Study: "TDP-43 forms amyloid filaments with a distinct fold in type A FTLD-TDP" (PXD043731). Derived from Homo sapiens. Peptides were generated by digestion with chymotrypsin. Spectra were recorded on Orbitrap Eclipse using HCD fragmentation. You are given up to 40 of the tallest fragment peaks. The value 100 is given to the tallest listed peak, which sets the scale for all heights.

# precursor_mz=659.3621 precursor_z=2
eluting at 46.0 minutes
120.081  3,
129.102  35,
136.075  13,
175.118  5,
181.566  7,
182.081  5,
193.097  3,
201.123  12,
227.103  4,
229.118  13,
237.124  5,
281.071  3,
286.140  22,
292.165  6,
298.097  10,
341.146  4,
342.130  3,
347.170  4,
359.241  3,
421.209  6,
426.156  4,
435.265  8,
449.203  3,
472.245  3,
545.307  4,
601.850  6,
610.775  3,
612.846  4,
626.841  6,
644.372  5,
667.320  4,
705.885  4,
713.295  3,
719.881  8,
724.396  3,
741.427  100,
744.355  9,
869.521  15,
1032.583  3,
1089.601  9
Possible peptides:
- DLGYKPGVEAIR: high, 99%
Modified residues: none | Calculated mass: 1316.7089 Da | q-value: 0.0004 | Taxon: Homo sapiens
Marked peaks: imm. Y 136.075; y1 175.118; a2 201.123; b2 229.118; b3 286.140; int(YK) 292.165; y3 359.241; a4 421.209; y8^2 435.265; b4 449.203; y10^2 545.307; y11^2 601.850; y6 644.372; y7-17 724.396; y7 741.427; y8 869.521; y9 1032.583; y10 1089.601